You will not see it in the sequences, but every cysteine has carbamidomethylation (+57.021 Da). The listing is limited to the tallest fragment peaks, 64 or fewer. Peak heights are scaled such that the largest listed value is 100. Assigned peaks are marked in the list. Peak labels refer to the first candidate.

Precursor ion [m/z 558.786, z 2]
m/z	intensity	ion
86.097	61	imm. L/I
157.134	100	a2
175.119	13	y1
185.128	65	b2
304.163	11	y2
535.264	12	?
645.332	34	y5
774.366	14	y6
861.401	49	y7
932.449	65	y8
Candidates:
#1 ALASEQNVER, 99%
Mods: none
From protein: Spermatogenesis-associated protein 20-like TRX domain-containing protein (CHLRE_07g331250v5, A0A2K3DJW1)
Position in protein: 758-767

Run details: Derived from Chlamydomonas reinhardtii. Sample conditions: material: soluble secretome of mating gametes; extract: SDS-PAGE gel slice, tryptic digest. Protease used: trypsin. For these measurements the instrument was Orbitrap Fusion.